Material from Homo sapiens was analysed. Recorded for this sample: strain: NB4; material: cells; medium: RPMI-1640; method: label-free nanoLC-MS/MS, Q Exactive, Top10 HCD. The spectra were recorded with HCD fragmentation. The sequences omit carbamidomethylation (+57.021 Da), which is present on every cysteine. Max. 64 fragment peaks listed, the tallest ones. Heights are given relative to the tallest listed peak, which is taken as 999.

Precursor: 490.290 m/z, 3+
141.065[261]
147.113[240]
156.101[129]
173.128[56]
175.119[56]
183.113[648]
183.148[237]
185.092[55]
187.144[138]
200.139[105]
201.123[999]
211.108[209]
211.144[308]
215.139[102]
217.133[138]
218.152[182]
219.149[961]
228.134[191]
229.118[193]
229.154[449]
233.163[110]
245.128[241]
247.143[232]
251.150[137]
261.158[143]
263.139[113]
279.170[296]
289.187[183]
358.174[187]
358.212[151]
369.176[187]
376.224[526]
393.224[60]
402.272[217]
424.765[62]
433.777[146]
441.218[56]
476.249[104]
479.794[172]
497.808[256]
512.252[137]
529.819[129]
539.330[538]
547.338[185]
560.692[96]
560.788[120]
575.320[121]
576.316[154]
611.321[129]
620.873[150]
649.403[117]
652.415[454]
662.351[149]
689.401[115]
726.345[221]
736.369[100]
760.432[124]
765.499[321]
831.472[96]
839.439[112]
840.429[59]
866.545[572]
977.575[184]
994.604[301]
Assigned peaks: 147.113 is y1, 187.144 is internal-TL-CO, 200.139 is y2-H2O, 201.123 is a2, 211.108 is b2-H2O, 215.139 is internal-TL, 218.152 is y2, 219.149 is internal-VF-CO, 228.134 is internal-VQ, 229.118 is b2, 247.143 is internal-VF, 251.150 is internal-LH, 289.187 is y3, 358.174 is b3-H2O, 393.224 is internal-HLAA, 402.272 is y4, 433.777 is y8^2, 476.249 is internal-FVQT, 497.808 is y9^2, 539.330 is y5, 547.338 is y10^2, 620.873 is y11^2, 652.415 is y6, 765.499 is y7, 866.545 is y8, 977.575 is y9-NH3, 994.604 is y9
Hits:
1) EVFVQTLLHLAAK, firm
Modifications: none
Chemical formula: C69H113N17O18
Explained intensity: 54%
From protein: Nuclear cap-binding protein subunit 1 (NCBP1, Q09161)
Location: 545-557